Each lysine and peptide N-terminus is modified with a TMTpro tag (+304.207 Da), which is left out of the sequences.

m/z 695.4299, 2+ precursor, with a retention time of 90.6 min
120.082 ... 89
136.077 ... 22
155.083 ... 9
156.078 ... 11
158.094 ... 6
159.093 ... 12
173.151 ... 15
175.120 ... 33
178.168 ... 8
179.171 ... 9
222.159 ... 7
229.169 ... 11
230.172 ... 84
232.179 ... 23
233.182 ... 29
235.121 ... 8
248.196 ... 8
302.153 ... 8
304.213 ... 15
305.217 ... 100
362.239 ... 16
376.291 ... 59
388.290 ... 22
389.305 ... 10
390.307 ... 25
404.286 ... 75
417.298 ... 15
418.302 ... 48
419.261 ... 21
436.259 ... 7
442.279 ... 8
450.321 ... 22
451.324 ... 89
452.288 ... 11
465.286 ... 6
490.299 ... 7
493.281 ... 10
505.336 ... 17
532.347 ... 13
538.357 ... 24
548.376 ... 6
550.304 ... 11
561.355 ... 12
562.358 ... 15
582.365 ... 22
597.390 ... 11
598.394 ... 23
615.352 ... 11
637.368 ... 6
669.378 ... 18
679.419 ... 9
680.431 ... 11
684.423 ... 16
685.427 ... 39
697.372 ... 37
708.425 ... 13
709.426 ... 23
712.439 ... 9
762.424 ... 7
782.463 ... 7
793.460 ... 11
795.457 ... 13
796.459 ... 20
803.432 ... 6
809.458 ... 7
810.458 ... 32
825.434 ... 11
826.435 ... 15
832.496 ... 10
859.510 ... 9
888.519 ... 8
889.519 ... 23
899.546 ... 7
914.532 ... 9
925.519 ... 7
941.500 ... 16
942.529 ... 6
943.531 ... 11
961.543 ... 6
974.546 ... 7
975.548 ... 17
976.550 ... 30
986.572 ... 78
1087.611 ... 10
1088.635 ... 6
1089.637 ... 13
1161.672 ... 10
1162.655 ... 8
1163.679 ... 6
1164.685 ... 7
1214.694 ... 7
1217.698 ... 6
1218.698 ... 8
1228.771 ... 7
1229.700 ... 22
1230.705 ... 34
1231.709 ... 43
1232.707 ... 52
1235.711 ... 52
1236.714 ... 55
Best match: VPGFFSK
P(correct): 0.99
Molecular formula: C55[13C]14H106N10[15N]4O15
Mass error: +10.0 ppm
Cleavages seen: 6 of 6
Protein match: RAS protein activator like 2 (Rasal2, E9PW37)
Species: Mus musculus
Measured neutral mass: 1388.845 Da
Annotated peaks: 120.08 immonium F, 302.15 internal PGF, 305.22 tag ion, 376.29 a1, 404.29 b1, 436.26 y5-H2O²⁺, 451.32 y1, 538.36 y2, 685.43 y3, 832.50 y4, 889.52 y5, 986.57 y6

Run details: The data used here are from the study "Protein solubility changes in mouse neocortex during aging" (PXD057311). Organism(s): Mus musculus. Sample details: run type: fraction series; material: neocortex; fraction: basic pH fraction 42. Proteolysis was carried out with trypsin. Which instrument and fragmentation? Orbitrap Exploris 480 and HCD.